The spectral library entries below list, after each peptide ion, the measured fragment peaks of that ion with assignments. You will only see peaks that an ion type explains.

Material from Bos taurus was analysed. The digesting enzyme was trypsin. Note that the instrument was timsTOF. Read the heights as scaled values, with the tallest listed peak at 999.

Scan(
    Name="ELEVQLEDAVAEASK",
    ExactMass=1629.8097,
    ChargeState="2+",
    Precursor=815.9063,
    ms2={
    305.181: (312, "y3"),
    372.176: (267, "b3"),
    470.259: (363, "internal-LEVQ"),
    505.255: (269, "y5"),
    581.293: (250, "b5-H2O"),
    621.321: (341, "y12-H2O²⁺"),
    790.390: (844, "y8"),
    806.898: (320, "precursor-H2O²⁺"),
    919.428: (999, "y9"),
    1032.517: (703, "y10"),
    1160.576: (667, "y11")
}
)
Certainty: high, 99%

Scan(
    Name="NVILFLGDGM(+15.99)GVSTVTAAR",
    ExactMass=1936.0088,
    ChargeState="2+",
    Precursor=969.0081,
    ms2={
    246.152: (65, "y2"),
    317.186: (63, "y3"),
    327.203: (415, "b3"),
    418.239: (361, "y4"),
    440.282: (307, "b4"),
    517.308: (105, "y5"),
    559.354: (102, "a5"),
    570.326: (127, "b5-NH3"),
    587.349: (999, "b5"),
    618.351: (356, "y6"),
    666.832: (63, "y14-H2O²⁺"),
    675.835: (182, "y14²⁺"),
    683.408: (190, "b6-NH3"),
    700.433: (590, "b6"),
    705.383: (714, "y7"),
    740.419: (123, "b7-NH3"),
    749.367: (68, "y15²⁺"),
    804.451: (118, "y8"),
    861.474: (283, "y9"),
    872.482: (188, "b8"),
    1001.536: (102, "y11-CH4SO"),
    1065.536: (332, "y11"),
    1180.550: (107, "y12"),
    1232.623: (178, "b12"),
    1237.578: (743, "y13"),
    1350.660: (95, "y14"),
    1610.819: (379, "y16"),
    1723.897: (479, "y17")
}
)
Certainty: high, 99%

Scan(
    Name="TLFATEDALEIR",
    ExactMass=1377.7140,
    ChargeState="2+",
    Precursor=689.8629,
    ms2={
    215.138: (131, "b2"),
    288.205: (98, "y2"),
    362.208: (87, "b3"),
    573.792: (212, "y10-H2O²⁺"),
    601.364: (157, "y5"),
    681.356: (91, "precursor-NH3²⁺"),
    716.389: (259, "y6"),
    845.433: (280, "y7"),
    928.471: (48, "y8-H2O"),
    929.459: (64, "y8-NH3"),
    946.478: (728, "y8"),
    1017.517: (999, "y9"),
    1146.572: (68, "y10-H2O"),
    1164.579: (485, "y10")
}
)
Certainty: high, 99%

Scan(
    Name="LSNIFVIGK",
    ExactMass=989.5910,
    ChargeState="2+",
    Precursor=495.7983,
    ms2={
    416.280: (305, "y4"),
    474.265: (177, "internal-NIFV"),
    557.303: (66, "b5-H2O"),
    563.349: (469, "y5"),
    674.383: (78, "b6"),
    676.433: (437, "y6"),
    790.476: (340, "y7"),
    860.481: (202, "y8-NH3"),
    877.503: (999, "y8")
}
)
Certainty: high, 99%